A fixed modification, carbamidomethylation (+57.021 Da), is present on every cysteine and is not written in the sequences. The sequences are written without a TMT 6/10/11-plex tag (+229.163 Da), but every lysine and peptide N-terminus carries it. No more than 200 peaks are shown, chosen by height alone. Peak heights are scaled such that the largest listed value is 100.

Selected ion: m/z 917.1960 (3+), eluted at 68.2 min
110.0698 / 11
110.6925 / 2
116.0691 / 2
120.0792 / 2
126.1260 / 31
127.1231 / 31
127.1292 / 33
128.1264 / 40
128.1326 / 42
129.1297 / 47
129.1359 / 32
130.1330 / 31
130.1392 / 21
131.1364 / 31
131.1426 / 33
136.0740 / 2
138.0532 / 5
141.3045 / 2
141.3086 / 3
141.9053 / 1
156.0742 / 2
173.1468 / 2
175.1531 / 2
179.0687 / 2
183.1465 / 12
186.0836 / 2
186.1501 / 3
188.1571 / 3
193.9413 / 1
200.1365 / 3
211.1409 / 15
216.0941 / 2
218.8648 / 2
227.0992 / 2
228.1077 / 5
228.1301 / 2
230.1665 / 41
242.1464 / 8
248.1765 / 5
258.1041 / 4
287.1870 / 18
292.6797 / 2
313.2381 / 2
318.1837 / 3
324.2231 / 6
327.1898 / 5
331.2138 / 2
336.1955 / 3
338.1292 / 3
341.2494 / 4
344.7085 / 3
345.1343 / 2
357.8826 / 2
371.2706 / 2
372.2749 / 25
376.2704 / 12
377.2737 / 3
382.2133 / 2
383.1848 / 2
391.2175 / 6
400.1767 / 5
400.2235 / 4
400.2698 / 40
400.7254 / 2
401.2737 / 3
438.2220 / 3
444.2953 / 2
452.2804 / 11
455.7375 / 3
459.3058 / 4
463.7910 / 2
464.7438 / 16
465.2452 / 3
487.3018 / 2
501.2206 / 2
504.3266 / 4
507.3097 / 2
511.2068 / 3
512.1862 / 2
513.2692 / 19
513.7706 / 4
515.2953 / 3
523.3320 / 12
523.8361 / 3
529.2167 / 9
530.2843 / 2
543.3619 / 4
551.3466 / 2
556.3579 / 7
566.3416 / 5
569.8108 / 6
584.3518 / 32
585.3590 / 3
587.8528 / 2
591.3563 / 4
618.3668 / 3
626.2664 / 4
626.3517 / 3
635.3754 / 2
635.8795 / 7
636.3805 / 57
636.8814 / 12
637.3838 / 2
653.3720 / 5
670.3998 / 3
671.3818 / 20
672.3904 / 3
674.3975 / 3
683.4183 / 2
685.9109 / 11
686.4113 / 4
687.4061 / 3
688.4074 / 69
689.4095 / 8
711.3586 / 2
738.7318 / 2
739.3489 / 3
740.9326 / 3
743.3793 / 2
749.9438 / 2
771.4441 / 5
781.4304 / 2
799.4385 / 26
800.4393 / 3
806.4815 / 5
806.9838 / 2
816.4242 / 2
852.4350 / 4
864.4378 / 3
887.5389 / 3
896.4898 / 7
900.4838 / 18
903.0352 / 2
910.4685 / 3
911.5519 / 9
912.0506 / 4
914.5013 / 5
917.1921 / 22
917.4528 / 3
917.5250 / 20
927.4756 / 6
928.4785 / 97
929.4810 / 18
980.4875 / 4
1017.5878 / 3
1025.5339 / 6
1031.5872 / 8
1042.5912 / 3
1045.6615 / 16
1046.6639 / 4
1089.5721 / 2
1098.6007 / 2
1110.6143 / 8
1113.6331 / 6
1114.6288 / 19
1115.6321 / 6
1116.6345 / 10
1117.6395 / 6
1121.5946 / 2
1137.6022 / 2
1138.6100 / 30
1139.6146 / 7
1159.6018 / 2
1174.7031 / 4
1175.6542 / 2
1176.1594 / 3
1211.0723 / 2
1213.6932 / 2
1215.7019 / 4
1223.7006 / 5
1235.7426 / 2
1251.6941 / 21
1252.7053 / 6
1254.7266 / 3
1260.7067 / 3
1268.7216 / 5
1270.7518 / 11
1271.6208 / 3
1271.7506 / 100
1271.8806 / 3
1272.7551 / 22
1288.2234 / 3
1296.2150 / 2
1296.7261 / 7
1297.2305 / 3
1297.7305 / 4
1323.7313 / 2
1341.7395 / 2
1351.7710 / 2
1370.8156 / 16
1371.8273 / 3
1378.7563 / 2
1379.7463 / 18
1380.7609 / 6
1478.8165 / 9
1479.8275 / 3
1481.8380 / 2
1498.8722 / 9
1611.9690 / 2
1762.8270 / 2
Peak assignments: 376.2704 (y1) | 504.3266 (y2) | 591.3563 (y3) | 688.4074 (y4) | 344.7085 (y4²⁺) | 1045.6615 (y5) | 523.3320 (y5²⁺) | 1174.7031 (y6) | 587.8528 (y6²⁺) | 1271.7506 (y7) | 636.3805 (y7²⁺) | 1370.8156 (y8) | 685.9109 (y8²⁺) | 1498.8722 (y9) | 749.9438 (y9²⁺) | 1611.9690 (y10) | 806.4815 (y10²⁺) | 911.5519 (y12²⁺) | 1175.6542 (y17²⁺) | 287.1870 (b1) | 400.2698 (b2) | 584.3518 (b4) | 671.3818 (b5) | 799.4385 (b6) | 928.4785 (b7) | 1025.5339 (b8) | 1138.6100 (b9) | 1251.6941 (b10) | 1379.7463 (b11) | 1478.8165 (b12) | 1031.5872 (b15²⁺) | 487.3018 (y2-NH3) | 670.3998 (y4-H2O) | 336.1955 (y4-NH3²⁺) | 1254.7266 (y7-NH3) | 1481.8380 (y9-NH3) | 740.9326 (y9-H2O²⁺) | 903.0352 (y12-NH3²⁺) | 566.3416 (b4-H2O) | 653.3720 (b5-H2O) | 781.4304 (b6-H2O) | 910.4685 (b7-H2O) | 1121.5946 (b9-NH3) | 1114.6288 (b17-H2O²⁺) | 372.2749 (a2) | 556.3579 (a4) | 771.4441 (a6) | 900.4838 (a7) | 1110.6143 (a9) | 1223.7006 (a10) | 917.1921 (p³⁺) | 183.1465 (LP-CO internal) | 200.1365 (QV-CO internal) | 211.1409 (LP internal) | 216.0941 (SQ internal) | 227.0992 (EP internal) | 228.1301 (QV internal) | 242.1464 (LQ internal) | 258.1041 (QE internal) | 324.2231 (PLL internal) | 345.1343 (SQE internal) | 400.1767 (PSSQ internal) | 452.2804 (PLLQ internal) | 529.2167 (PSSQE internal) | 551.3466 (PLLQV internal) | 626.2664 (PSSQEP internal) | 683.4183 (VPEK internal) | 896.4898 (PEKPSQ internal) | 230.1665 (intact tag) | 126.1260 (tag reporter) | 127.1231 (tag reporter) | 127.1292 (tag reporter) | 128.1264 (tag reporter) | 128.1326 (tag reporter) | 129.1297 (tag reporter) | 129.1359 (tag reporter) | 130.1330 (tag reporter) | 130.1392 (tag reporter) | 131.1364 (tag reporter) | 131.1426 (tag reporter) | 377.2737 (y1 13C) | 401.2737 (b2 13C) | 523.8361 (y5²⁺ 13C) | 585.3590 (b4 13C) | 636.8814 (y7²⁺ 13C) | 637.3838 (y7²⁺ 13C2) | 672.3904 (b5 13C) | 686.4113 (y8²⁺ 13C) | 689.4095 (y4 13C) | 800.4393 (b6 13C) | 806.9838 (y10²⁺ 13C) | 912.0506 (y12²⁺ 13C) | 917.5250 (p³⁺ 13C) | 929.4810 (b7 13C) | 1046.6639 (y5 13C) | 1139.6146 (b9 13C) | 1176.1594 (y17²⁺ 13C) | 1252.7053 (b10 13C) | 1272.7551 (y7 13C) | 1371.8273 (y8 13C) | 1380.7609 (b11 13C) | 1479.8275 (b12 13C)
Match: GLPSSQEPLLQVPEKPSQK (near certain)
Modified residues: only the fixed ones
Formula: C115[13C]12H212N27[15N]3O36
Calculated monoisotopic mass: 2748.5994 Da
Precursor error: -12.1 ppm
Explained intensity: 81%
Source protein: Transforming acidic coiled-coil-containing protein 2 (Tacc2, Q9JJG0)
Location: 800-818
Organism: Mus musculus
Neutral mass: 2748.566 Da
Residues whose order the peaks leave open: P3-S4

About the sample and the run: The sample was obtained from Mus musculus. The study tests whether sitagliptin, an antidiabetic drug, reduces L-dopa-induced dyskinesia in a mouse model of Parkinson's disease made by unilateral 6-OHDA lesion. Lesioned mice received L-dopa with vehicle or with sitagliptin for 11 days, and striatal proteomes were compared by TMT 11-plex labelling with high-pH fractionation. Conditions of this sample: run type: fraction series; material: striatum; mixed conditions: vehicle + L-dopa and sitagliptin + L-dopa; fraction: fraction 11. The sample was digested using trypsin. Fragmentation by HCD; spectra measured on Orbitrap Exploris 240.